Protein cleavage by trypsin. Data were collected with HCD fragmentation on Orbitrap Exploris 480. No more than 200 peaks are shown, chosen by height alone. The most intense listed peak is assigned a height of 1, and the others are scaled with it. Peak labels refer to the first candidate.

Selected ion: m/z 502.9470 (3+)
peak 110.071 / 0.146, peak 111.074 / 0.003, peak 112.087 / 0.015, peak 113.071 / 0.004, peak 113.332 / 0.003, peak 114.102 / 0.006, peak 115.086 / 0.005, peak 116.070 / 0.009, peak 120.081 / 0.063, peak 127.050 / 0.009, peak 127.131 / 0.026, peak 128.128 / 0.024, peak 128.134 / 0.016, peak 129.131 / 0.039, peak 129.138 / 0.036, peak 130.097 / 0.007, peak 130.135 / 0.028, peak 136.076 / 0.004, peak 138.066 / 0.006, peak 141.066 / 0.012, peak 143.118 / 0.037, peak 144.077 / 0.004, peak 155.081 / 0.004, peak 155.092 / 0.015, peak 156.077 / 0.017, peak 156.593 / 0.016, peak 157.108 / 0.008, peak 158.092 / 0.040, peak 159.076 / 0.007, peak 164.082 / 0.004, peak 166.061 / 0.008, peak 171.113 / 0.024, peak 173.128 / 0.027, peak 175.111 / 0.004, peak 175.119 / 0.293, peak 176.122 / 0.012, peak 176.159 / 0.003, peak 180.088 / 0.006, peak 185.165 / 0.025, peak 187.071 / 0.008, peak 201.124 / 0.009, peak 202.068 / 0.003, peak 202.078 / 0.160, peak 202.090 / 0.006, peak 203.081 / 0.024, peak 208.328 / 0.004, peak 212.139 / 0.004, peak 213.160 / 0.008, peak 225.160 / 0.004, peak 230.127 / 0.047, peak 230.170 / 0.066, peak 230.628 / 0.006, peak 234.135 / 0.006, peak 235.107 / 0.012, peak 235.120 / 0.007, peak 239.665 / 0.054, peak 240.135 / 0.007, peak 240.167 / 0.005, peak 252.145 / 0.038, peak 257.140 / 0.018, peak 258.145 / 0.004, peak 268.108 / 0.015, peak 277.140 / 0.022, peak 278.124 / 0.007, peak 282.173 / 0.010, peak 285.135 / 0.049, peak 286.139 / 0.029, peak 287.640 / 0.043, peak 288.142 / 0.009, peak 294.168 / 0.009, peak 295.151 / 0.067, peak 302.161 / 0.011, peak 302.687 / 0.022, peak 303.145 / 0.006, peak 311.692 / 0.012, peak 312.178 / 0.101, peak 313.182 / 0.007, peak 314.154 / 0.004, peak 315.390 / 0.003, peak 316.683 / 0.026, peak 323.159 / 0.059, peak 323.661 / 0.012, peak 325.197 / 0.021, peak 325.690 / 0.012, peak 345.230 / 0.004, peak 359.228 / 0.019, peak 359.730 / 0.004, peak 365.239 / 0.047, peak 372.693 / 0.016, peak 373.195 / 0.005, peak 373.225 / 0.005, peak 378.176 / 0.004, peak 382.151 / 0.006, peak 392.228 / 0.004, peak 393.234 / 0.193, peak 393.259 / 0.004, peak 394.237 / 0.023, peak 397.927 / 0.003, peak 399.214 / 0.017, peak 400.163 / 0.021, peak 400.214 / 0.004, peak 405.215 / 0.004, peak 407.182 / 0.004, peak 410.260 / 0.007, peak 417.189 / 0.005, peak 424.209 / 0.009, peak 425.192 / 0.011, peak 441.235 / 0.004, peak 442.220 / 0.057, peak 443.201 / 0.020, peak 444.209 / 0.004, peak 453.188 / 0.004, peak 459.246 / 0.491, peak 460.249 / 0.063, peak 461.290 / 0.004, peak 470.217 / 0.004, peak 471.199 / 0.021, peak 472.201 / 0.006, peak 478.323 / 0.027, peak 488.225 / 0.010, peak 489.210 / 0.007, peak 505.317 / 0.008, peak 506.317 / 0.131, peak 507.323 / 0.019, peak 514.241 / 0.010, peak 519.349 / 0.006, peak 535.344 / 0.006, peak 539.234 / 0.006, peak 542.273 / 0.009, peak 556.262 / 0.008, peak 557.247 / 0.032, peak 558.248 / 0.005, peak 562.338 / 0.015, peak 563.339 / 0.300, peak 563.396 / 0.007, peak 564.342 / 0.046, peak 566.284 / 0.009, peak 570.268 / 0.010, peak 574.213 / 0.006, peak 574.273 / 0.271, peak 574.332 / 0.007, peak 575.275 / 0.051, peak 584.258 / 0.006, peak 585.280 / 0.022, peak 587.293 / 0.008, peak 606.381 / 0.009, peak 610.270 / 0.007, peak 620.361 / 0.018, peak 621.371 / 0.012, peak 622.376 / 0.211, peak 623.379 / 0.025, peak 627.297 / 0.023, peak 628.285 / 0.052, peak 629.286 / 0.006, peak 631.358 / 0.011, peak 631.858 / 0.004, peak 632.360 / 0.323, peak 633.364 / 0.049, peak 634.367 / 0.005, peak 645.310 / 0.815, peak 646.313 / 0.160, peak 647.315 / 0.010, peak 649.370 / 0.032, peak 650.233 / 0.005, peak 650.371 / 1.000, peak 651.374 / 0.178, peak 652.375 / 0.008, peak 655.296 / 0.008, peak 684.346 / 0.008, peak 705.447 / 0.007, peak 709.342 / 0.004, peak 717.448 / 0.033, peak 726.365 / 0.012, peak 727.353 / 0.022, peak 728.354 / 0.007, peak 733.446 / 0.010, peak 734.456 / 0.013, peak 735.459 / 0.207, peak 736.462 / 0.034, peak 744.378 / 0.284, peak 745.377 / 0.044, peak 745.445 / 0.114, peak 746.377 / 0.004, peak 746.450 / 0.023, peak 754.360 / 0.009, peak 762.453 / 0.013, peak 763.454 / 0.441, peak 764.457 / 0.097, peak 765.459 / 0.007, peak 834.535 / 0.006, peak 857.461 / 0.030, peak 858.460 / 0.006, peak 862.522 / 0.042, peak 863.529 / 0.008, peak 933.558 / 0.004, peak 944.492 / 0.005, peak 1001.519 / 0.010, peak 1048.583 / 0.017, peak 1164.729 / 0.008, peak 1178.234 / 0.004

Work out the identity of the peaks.
y1 +R 175.12, y2 +H 312.18, y2++ 156.59, y3 +F 459.25, y3++ 230.13, y4 +D 574.27, y4++ 287.64, y5 +A 645.31, y5++ 323.16, y6 +V 744.38, y6++ 372.69, y7 +L 857.46, y8 +S 944.49, y9 +G 1001.52, b1 +(tmt)-Y 393.23, b2 +I 506.32, b3 +G 563.34, b4 +S 650.37, b5 +L 763.45, b6 +V 862.52, b7 +A 933.56, b8 +D 1048.58, y1-H2O 157.11, y1-NH3 158.09, y2-H2O 294.17, y2-NH3 295.15, y3-H2O 441.24, y3-NH3 442.22, y4-H2O 556.26, y4-NH3 557.25, y5-H2O 627.30, y5-NH3 628.29, y5-H2O++ 314.15, y6-H2O 726.37, y6-NH3 727.35, b4-H2O 632.36, b5-H2O 745.45, a1 365.24, a2 478.32, a3 535.34, a4 622.38, a5 735.46, internal-IG-CO 143.12, internal-AD-CO 159.08, internal-IG 171.11, internal-SL-CO 173.13, internal-LV-CO 185.17, internal-AD 187.07, internal-SL 201.12, internal-LV 213.16, internal-IGS-H2O 240.14, internal-FH-CO 257.14, internal-IGS 258.15, internal-FH 285.14, internal-VAD 286.14, internal-DFH 400.16, internal-ADFH 471.20, imm H 110.07, imm R-NH3 112.09, imm F 120.08, imm Y 136.08, intact tag 230.17, reporter 127.13, reporter 128.13, reporter 128.13, reporter 129.13, reporter 129.14, reporter 130.14, imm H isotope 111.07, y1 isotope 176.12, y3++ isotope 230.63, y4++ isotope 288.14, y2 isotope 313.18, y5++ isotope 323.66, y6++ isotope 373.20, b1 isotope 394.24, y3 isotope 460.25, internal-ADFH isotope 472.20, b2 isotope 507.32, y4-NH3 isotope 558.25, b3 isotope 564.34, y4 isotope 575.28, a4 isotope 623.38, y5-NH3 isotope 629.29, b4-H2O isotope 633.36, b4-H2O 2nd isotope 634.37, y5 isotope 646.31, y5 2nd isotope 647.32, b4 isotope 651.37, b4 2nd isotope 652.38, y6-NH3 isotope 728.35, a5 isotope 736.46, y6 isotope 745.38, y6 2nd isotope 746.38, b5-H2O isotope 746.45, b5 isotope 764.46, b5 2nd isotope 765.46, y7 isotope 858.46, b6 isotope 863.53

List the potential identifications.
(tmt)-YIGSLVADFHR (99%)